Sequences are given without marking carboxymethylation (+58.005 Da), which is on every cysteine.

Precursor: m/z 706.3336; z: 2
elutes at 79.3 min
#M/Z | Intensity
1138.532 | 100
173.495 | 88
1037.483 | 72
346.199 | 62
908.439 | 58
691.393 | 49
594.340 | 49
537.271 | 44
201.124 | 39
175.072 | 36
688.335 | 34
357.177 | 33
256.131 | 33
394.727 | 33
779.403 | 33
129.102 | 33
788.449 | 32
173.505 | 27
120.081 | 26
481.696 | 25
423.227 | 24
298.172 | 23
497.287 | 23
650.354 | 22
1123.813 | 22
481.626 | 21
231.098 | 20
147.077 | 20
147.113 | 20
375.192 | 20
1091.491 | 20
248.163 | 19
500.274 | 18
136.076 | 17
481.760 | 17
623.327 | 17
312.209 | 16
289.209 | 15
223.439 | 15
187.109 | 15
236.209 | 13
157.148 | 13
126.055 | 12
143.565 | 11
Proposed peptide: SSVTEEELNFEK
Match probability: 99%
Elemental formula: C60H94N14O25
Precursor error: +0.8 ppm
Explained intensity: 48%
Bonds covered: 9 of 11
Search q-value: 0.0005
Organism: Homo sapiens
Neutral mass: 1410.653 Da
Termini: one end was not made by the enzyme
Stretches of unproven order: F10-E11
Fragment ions: y1+ +K at 147.11, y3+ +FE at 423.23, y4+ +N at 537.27, y5+ +L at 650.35, y6+ +E at 779.40, y7+ +E at 908.44, y8+ +E at 1037.48, y9+ +T at 1138.53, b2+ +SS at 175.07, b4+ +VT at 375.19, y1-H2O+ at 129.10, b3-H2O+ at 256.13, b4-H2O+ at 357.18, a2+ at 147.08, internal SV at 187.11, internal VT at 201.12, internal TE at 231.10, imm. F at 120.08

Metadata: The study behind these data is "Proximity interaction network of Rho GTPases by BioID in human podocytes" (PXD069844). The sample under study is from Homo sapiens. Sample details: material: immortalized podocytes, streptavidin pulldown; treatment: BioID bait Rac1; genotype: nucleotide-free mutant. enzyme=trypsin. Which instrument? Orbitrap Fusion.